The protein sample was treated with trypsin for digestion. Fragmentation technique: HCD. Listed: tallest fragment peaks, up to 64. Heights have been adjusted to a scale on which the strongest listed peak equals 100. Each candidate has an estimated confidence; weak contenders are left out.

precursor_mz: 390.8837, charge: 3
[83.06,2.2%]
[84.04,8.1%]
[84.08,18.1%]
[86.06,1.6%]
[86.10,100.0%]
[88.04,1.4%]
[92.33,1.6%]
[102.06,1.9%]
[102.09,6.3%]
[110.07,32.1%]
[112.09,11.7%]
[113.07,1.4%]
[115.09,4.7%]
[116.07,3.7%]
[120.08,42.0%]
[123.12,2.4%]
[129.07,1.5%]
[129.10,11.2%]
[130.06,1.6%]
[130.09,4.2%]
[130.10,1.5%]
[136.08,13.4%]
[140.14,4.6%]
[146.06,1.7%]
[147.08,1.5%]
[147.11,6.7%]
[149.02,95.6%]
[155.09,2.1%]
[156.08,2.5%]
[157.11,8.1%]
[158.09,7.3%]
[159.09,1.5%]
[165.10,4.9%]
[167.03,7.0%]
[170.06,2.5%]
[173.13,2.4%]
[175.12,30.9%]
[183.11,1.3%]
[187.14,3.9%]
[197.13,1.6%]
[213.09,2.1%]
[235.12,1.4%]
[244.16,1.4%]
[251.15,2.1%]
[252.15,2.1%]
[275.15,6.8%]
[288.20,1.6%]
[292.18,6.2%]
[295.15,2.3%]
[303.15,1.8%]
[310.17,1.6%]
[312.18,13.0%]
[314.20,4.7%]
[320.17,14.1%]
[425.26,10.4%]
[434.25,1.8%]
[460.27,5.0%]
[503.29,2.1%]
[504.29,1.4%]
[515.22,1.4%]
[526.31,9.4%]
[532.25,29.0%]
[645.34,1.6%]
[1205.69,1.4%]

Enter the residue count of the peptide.
Residues: 9.

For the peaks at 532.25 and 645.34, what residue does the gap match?
Gap of 113.09 observed, consistent with residue mass 113.08 for leucine or isoleucine (L/I).

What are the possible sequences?
RYPDLTLHR - 99%

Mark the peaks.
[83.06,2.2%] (unassigned)
[84.04,8.1%] (unassigned)
[84.08,18.1%] (unassigned)
[86.06,1.6%] (unassigned)
[86.10,100.0%] (immonium L/I)
[88.04,1.4%] (immonium D)
[92.33,1.6%] (unassigned)
[102.06,1.9%] (unassigned)
[102.09,6.3%] (unassigned)
[110.07,32.1%] (immonium H)
[112.09,11.7%] (immonium R-NH3)
[113.07,1.4%] (unassigned)
[115.09,4.7%] (unassigned)
[116.07,3.7%] (unassigned)
[120.08,42.0%] (unassigned)
[123.12,2.4%] (unassigned)
[129.07,1.5%] (unassigned)
[129.10,11.2%] (unassigned)
[130.06,1.6%] (unassigned)
[130.09,4.2%] (unassigned)
[130.10,1.5%] (unassigned)
[136.08,13.4%] (immonium Y)
[140.14,4.6%] (unassigned)
[146.06,1.7%] (unassigned)
[147.08,1.5%] (unassigned)
[147.11,6.7%] (unassigned)
[149.02,95.6%] (unassigned)
[155.09,2.1%] (unassigned)
[156.08,2.5%] (unassigned)
[157.11,8.1%] (y1-H2O)
[158.09,7.3%] (y1-NH3)
[159.09,1.5%] (unassigned)
[165.10,4.9%] (unassigned)
[167.03,7.0%] (unassigned)
[170.06,2.5%] (unassigned)
[173.13,2.4%] (unassigned)
[175.12,30.9%] (y1)
[183.11,1.3%] (unassigned)
[187.14,3.9%] (unassigned)
[197.13,1.6%] (unassigned)
[213.09,2.1%] (int PD)
[235.12,1.4%] (unassigned)
[244.16,1.4%] (unassigned)
[251.15,2.1%] (int LH)
[252.15,2.1%] (y6+++)
[275.15,6.8%] (unassigned)
[288.20,1.6%] (unassigned)
[292.18,6.2%] (a2)
[295.15,2.3%] (y2-NH3)
[303.15,1.8%] (b2-NH3)
[310.17,1.6%] (unassigned)
[312.18,13.0%] (y2)
[314.20,4.7%] (unassigned)
[320.17,14.1%] (b2)
[425.26,10.4%] (y3)
[434.25,1.8%] (unassigned)
[460.27,5.0%] (unassigned)
[503.29,2.1%] (unassigned)
[504.29,1.4%] (unassigned)
[515.22,1.4%] (b4-NH3)
[526.31,9.4%] (y4)
[532.25,29.0%] (b4)
[645.34,1.6%] (b5)
[1205.69,1.4%] (unassigned)